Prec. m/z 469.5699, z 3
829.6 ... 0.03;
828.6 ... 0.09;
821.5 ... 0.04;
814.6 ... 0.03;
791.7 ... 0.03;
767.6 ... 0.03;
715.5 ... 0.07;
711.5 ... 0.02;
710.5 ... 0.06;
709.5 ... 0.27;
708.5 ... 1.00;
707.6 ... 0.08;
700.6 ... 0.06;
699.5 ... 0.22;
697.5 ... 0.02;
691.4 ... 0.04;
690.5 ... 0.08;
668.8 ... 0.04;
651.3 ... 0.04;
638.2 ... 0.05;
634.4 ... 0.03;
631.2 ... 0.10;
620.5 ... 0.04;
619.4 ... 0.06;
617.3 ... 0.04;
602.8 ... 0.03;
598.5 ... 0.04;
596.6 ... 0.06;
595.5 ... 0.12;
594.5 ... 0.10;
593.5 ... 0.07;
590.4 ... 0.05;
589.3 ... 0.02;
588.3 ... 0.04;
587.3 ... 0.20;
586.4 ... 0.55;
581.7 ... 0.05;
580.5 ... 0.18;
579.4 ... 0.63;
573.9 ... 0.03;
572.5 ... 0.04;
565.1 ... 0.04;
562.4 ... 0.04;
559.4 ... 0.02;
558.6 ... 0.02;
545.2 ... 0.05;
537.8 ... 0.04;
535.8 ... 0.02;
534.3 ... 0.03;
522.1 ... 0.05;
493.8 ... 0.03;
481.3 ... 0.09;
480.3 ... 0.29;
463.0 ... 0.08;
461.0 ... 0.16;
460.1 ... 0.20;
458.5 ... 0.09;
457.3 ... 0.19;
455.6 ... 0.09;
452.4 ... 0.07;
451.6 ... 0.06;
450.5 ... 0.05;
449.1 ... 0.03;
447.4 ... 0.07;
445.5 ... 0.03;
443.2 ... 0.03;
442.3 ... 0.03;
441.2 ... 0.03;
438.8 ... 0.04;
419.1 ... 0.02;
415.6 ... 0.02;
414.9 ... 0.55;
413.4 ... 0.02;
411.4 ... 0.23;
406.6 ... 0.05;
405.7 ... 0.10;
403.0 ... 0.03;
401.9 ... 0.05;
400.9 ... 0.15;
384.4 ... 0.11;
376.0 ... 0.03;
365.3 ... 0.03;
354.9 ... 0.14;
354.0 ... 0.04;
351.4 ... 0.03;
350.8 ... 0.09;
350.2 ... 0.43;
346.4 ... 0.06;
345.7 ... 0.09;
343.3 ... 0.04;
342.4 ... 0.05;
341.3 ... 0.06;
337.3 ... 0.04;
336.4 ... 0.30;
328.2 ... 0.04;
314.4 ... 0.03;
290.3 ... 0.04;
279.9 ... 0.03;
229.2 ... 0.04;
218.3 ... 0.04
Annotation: {"218.3": "y2 +AK", "365.3": "y3 +F", "480.3": "y4 +D", "579.4": "y5 +V", "708.5": "y6 +E", "354.9": "y6++", "821.5": "y7 +L", "411.4": "y7++", "586.4": "b5", "699.5": "b6 +L", "350.2": "b6++", "828.6": "b7 +E", "414.9": "b7++", "595.5": "b10++ +VDF", "631.2": "b11++ +A", "690.5": "y6-H2O", "455.6": "b8-H2O++", "481.3": "y4 M+1", "580.5": "y5 M+1", "587.3": "b5 M+1", "700.6": "b6 M+1", "709.5": "y6 M+1", "829.6": "b7 M+1"}
Assignment: FHSDVLEVDFAK
Match probability: 0.99
Modified residues: none
Calculated mass: 1405.6878 Da
Precursor mass error: +0.1 ppm
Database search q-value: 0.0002
Neutral mass: 1405.688 Da
Residues the ladder does not order: F1-V5

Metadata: The sample material stems from Selaginella moellendorffii. Sample details: run type: fraction series; material: green tissue; extract: native protein extract, size exclusion chromatography; fraction: SEC fraction 05. Digestion enzyme: trypsin. Measured on Orbitrap Fusion Lumos. MS2 resolution: low (0.5 m/z tolerance).